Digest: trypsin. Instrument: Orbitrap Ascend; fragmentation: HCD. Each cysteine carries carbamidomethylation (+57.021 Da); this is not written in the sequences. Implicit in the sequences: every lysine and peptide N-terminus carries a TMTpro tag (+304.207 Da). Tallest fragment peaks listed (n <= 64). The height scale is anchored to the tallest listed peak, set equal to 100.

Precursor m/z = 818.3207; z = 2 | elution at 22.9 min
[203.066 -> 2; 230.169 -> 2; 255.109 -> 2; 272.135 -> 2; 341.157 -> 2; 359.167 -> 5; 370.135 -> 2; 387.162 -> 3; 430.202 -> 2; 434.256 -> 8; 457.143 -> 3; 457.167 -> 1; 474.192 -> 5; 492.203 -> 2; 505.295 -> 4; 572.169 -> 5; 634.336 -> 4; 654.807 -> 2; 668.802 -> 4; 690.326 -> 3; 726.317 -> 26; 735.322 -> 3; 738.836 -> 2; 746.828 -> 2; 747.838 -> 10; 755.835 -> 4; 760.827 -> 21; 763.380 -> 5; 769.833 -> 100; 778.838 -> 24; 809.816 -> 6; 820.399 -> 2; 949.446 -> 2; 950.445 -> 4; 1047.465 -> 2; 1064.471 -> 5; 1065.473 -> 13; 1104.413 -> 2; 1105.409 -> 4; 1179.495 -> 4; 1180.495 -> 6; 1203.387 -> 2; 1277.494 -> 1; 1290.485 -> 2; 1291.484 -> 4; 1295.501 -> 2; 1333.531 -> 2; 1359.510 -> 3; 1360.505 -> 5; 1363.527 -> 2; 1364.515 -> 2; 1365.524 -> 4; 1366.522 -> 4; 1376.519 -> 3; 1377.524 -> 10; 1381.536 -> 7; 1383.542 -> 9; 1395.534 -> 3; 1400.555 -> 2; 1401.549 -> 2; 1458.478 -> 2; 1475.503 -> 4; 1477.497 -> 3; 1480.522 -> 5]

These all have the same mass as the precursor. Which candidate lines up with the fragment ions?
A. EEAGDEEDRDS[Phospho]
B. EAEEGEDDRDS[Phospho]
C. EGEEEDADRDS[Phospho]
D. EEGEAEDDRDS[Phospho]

Option B: EAEEGEDDRDS[Phospho]. Matched b and y ions: 6 for A, 10 for B, 5 for C and 7 for D.

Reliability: confident, 99%
Explained peaks: y2-H3PO4 203.066; y3-H3PO4 359.167; b1 434.256; y3 457.143; y4-H3PO4 474.192; b2 505.295; y4 572.169; b3 634.336; b4 763.380; precursor-NH3^2 809.816; b5 820.399; b6 949.446; b7 1064.471; y10-H3PO4 1104.413; b8 1179.495